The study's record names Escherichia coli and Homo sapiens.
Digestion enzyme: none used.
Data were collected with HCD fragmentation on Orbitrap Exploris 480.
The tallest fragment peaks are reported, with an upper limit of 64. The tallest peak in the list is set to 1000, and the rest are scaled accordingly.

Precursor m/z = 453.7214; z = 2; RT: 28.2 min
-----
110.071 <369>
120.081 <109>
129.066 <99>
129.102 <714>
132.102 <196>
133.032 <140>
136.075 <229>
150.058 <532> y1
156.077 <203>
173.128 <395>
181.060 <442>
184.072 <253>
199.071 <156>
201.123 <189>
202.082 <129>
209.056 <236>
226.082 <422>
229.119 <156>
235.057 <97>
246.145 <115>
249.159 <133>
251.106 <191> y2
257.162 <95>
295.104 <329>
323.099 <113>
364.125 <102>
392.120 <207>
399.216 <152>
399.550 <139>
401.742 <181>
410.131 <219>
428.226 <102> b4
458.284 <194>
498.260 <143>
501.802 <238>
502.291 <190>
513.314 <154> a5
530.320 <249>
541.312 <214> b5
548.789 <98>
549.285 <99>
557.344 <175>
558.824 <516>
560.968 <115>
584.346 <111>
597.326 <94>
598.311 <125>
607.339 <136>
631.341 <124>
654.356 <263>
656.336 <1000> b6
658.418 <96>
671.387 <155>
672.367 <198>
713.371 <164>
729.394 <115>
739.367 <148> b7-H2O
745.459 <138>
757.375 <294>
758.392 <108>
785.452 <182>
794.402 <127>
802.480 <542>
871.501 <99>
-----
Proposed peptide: AERALDTM [98%]
Modified residues: none; Elemental formula: C36H63N11O14S; Error: +0.6 ppm; Cleavages seen: 4 of 7; Neutral mass: 905.428 Da; Residues whose order the peaks leave open: A1-A4